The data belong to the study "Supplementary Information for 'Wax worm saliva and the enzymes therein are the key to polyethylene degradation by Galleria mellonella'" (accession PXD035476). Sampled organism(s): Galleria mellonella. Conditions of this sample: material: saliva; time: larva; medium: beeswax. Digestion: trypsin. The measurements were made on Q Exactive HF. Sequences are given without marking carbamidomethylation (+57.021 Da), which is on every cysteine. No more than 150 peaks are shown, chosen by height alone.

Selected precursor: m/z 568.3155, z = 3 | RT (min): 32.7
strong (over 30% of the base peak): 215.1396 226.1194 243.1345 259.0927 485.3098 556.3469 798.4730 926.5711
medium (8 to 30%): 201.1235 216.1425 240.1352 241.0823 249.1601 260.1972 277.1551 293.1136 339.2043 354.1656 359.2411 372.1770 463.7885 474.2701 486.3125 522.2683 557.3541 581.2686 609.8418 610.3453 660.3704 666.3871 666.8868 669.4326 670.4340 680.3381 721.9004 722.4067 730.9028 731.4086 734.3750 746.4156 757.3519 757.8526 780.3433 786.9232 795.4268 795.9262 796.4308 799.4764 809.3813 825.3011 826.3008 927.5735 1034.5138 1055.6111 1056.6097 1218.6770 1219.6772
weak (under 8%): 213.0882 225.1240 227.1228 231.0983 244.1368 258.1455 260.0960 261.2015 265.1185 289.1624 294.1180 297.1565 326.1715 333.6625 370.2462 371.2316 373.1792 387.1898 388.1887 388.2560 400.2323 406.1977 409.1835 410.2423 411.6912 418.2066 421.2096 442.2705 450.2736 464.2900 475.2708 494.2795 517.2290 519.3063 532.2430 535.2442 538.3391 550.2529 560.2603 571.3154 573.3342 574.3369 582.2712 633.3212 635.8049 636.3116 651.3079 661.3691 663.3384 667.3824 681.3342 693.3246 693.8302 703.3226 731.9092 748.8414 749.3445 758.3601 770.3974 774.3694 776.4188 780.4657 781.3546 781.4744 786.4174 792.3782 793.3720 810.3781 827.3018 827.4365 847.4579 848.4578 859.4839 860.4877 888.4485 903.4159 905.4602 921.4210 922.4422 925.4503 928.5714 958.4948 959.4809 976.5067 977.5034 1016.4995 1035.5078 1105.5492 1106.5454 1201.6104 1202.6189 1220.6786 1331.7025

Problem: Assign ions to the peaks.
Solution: y2 +IK at 260.1972 | y3 +Q at 388.2560 | y4 +P at 485.3098 | y5 +A at 556.3469 | y6 +I at 669.4326 | y7 +E at 798.4730 | y8 +K at 926.5711 | y8++ at 463.7885 | y9 +E at 1055.6111 | y10 +Y at 1218.6770 | y10++ at 609.8418 | y11++ +I at 666.3871 | y12++ +E at 730.9028 | y13++ +E at 795.4268 | b2 +IE at 243.1345 | b3 +E at 372.1770 | b7 at 905.4602 | b8 +E at 1034.5138 | y3-H2O at 370.2462 | y3-NH3 at 371.2316 | y7-H2O at 780.4657 | y9-H2O++ at 519.3063 | y12-H2O++ at 721.9004 | y13-H2O++ at 786.4174 | b2-H2O at 225.1240 | b3-H2O at 354.1656 | b8-H2O at 1016.4995 | b10-NH3 at 1201.6104 | b13-NH3++ at 770.3974 | a2 at 215.1396 | int. PQ at 226.1194 | int. EE-CO at 231.0983 | int. EK-H2O at 240.1352 | int. EE-H2O at 241.0823 | int. IY-CO at 249.1601 | int. EK at 258.1455 | int. EE at 259.0927 | int. YE-CO at 265.1185 | int. IY at 277.1551 | int. YE at 293.1136 | int. APQ at 297.1565 | int. PQI at 339.2043 | int. EKE at 387.1898 | int. EIY-H2O at 388.1887 | int. EIY at 406.1977 | int. IAPQ at 410.2423 | int. YEK at 421.2096 | int. KEIA at 442.2705 | int. EEIY at 535.2442 | int. YEKE at 550.2529 | a2 isotope at 216.1425 | int. PQ isotope at 227.1228 | b2 isotope at 244.1368 | int. EE isotope at 260.0960 | y2 isotope at 261.2015 | int. YE isotope at 294.1180 | b3 isotope at 373.1792 | y8++ isotope at 464.2900 | y4 isotope at 486.3125 | y5 isotope at 557.3541 | y10++ isotope at 610.3453 | y11++ isotope at 666.8868 | y11++ 2nd isotope at 667.3824 | y6 isotope at 670.4340 | y12-H2O++ isotope at 722.4067 | y12++ isotope at 731.4086 | y12++ 2nd isotope at 731.9092 | y7-H2O isotope at 781.4744 | y13++ isotope at 795.9262 | y13++ 2nd isotope at 796.4308 | y7 isotope at 799.4764 | y8 isotope at 927.5735 | y8 2nd isotope at 928.5714 | y9 isotope at 1056.6097 | b10-NH3 isotope at 1202.6189 | y10 isotope at 1219.6772 | y10 2nd isotope at 1220.6786

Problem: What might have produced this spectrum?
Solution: IEEIYEKEIAPQIK (confident)